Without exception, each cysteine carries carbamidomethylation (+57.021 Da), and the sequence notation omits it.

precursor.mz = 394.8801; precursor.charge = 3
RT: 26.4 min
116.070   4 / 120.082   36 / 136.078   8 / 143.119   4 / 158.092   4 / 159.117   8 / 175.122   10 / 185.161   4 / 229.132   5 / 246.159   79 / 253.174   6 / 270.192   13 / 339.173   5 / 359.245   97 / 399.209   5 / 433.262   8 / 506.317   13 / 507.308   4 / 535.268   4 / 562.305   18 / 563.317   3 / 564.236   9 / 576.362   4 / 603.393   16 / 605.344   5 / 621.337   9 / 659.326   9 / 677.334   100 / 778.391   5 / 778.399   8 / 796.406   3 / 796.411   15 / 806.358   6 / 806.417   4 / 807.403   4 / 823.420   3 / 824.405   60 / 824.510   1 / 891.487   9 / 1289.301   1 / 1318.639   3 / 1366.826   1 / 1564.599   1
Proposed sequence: IRYEDFIAR (99%)
PTMs: none | Backbone bonds with an ion: 7 of 8 | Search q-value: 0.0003 | Protein match: Probable calcium-binding protein CML13 (LOC101492145, A0A1S2YXU5) | Species: Cicer arietinum | Precursor neutral mass: 1181.618 Da | Residues the ladder does not order: I1-R2
Annotated peaks: 175.122 is y1 | 246.159 is y2 | 359.245 is y3 | 506.317 is y4 | 621.337 is y5 | 270.192 is b2 | 433.262 is b3 | 562.305 is b4 | 677.334 is b5 | 339.173 is b5++ | 824.405 is b6 | 158.092 is y1-NH3 | 229.132 is y2-NH3 | 253.174 is b2-NH3 | 659.326 is b5-H2O | 796.411 is a6 | 120.082 is immonium F | 136.078 is immonium Y

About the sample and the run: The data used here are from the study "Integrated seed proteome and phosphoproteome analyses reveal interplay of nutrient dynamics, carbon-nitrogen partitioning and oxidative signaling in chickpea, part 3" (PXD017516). Species: Cicer arietinum. Phosphoproteome study of chickpea seeds across three sequential developmental phases (nutrient synthesis, accumulation and utilization), spanning the photoheterotrophic developing seed to mature and germinating seeds. TiO2-enriched phosphopeptides from each phase were analysed in triplicate. Proteins were subjected to digestion with trypsin. Measurements were performed with TripleTOF 6600 as the instrument.